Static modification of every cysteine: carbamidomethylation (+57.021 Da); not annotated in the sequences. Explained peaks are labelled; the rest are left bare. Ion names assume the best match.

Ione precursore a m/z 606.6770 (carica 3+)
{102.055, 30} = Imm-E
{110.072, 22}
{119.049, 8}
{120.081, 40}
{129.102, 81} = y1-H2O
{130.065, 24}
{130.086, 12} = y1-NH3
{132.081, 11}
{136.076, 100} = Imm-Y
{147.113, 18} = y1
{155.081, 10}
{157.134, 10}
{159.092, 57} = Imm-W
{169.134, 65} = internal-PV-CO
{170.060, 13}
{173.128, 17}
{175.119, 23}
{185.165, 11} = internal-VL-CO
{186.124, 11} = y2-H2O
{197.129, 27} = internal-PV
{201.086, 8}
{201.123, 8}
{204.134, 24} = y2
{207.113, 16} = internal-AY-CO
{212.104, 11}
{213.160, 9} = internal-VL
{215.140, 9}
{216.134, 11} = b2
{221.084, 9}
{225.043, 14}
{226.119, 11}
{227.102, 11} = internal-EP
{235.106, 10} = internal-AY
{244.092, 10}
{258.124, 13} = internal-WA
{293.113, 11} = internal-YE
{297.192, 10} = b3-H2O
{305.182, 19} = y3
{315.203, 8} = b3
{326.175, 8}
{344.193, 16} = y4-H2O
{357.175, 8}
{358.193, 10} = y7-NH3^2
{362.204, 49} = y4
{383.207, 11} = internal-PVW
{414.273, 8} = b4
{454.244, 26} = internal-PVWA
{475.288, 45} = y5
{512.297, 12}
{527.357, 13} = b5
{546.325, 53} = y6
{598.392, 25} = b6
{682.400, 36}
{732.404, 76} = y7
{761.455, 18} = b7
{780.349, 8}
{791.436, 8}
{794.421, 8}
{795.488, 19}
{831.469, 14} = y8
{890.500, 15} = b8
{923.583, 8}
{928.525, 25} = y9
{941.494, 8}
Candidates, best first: {"SKVVLAYEPVWAIGTGK": "high"}
Modifications: none
Formula: C86H136N20O23
Precursor error: +0.2 ppm
Intensity explained: 71%
Species: Homo sapiens
Order not shown by the fragments: S1-K2

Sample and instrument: Taxon: Homo sapiens. Dissociation method: HCD.